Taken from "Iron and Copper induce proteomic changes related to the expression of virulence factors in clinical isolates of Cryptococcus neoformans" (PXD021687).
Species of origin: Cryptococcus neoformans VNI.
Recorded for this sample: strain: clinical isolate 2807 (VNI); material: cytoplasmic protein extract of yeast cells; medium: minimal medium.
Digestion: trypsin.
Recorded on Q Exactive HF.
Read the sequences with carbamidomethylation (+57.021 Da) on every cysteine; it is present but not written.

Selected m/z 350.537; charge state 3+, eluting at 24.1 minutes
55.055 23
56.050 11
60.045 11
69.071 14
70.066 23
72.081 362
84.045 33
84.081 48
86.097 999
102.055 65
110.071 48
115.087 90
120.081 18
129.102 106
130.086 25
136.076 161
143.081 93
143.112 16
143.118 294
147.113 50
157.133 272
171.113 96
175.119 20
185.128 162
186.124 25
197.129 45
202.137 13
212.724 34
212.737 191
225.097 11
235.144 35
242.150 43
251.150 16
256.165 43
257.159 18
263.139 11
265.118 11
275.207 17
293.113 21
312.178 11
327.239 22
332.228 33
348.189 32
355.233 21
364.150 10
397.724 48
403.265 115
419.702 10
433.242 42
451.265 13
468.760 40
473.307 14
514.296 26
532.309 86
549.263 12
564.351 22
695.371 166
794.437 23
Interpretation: LAAVYEAGKK
Est. probability: 99%
Modifications: none | Elemental formula: C48H80N12O14 | Share of listed intensity explained: 87% | Bond coverage: 9 of 9 | Measured neutral mass: 1048.589 Da | Residues whose order the peaks leave open: none
Peak identities: 72.08 is Imm-V, 84.05 is Imm-E-18, 84.08 is Imm-K-17, 86.10 is Imm-L/I, 102.06 is Imm-E, 115.09 is int AA-28, 129.10 is y1-18, 130.09 is y1-17, 136.08 is Imm-Y, 143.08 is int AA, 143.12 is int AV-28, 147.11 is y1, 157.13 is a2, 171.11 is int AV, 185.13 is b2, 186.12 is int GK, 202.14 is y4^2, 235.14 is int VY-28, 242.15 is int AAV, 256.17 is b3, 257.16 is int AGK, 263.14 is int VY, 265.12 is int YE-28, 275.21 is y2, 293.11 is int YE, 327.24 is a4, 332.23 is y3, 348.19 is y6^2, 355.23 is b4, 364.15 is int YEA, 397.72 is y7^2, 403.27 is y4, 433.24 is y8^2, 468.76 is y9^2, 514.30 is y5-18, 532.31 is y5, 695.37 is y6, 794.44 is y7